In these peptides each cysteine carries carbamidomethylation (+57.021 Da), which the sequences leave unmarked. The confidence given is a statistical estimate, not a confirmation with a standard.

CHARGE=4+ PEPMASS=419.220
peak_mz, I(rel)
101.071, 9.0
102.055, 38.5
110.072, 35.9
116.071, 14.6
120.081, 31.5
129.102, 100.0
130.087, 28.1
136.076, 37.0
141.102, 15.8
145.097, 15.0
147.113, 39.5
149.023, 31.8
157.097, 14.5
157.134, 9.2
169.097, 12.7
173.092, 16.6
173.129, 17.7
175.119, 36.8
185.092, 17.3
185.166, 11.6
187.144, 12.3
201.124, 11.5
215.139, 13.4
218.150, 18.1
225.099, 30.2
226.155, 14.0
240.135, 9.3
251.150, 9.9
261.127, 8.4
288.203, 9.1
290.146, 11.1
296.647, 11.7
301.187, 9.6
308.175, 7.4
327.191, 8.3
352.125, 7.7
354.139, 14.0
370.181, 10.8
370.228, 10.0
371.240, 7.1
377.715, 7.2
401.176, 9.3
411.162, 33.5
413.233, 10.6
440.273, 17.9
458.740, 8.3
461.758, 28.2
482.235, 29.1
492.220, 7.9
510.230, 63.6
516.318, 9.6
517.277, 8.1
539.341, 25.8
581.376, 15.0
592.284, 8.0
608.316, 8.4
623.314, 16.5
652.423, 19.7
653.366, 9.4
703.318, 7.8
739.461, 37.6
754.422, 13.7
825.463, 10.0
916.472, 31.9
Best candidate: SHEGVIEPATHNALAK
Estimated confidence: 0.99
Runners-up: none close
Mods: none
Monoisotopic mass: 1672.8533 Da
From protein: Clathrin heavy chain (DPMN_010657, A0A9D4N2J7)
Position in protein: 168-183
Observed mass: 1672.851 Da
Order not fixed by the main ion series: S1-H2, N12-L14
Annotated peaks: 102.055 -> E immonium; 110.072 -> H immonium; 129.102 -> y1-H2O; 130.087 -> y1-NH3; 147.113 -> y1; 201.124 -> y2-NH3; 218.150 -> y2; 225.099 -> b2; 308.175 -> y9³⁺; 327.191 -> y6²⁺; 354.139 -> b3; 377.715 -> y7²⁺; 411.162 -> b4; 413.233 -> y8²⁺; 461.758 -> y9²⁺; 482.235 -> a5; 492.220 -> b5-H2O; 510.230 -> b5; 516.318 -> y5; 517.277 -> y10-H2O²⁺; 592.284 -> int. PATHNA; 623.314 -> b6; 653.366 -> y6; 754.422 -> y7; 825.463 -> y8

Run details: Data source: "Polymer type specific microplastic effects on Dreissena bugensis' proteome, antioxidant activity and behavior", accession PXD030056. Source organism: Dreissena rostriformis bugensis. Sample conditions: material: digestive gland. Proteins were proteolysed with trypsin. What were the spectra measured on? Q Exactive HF-X.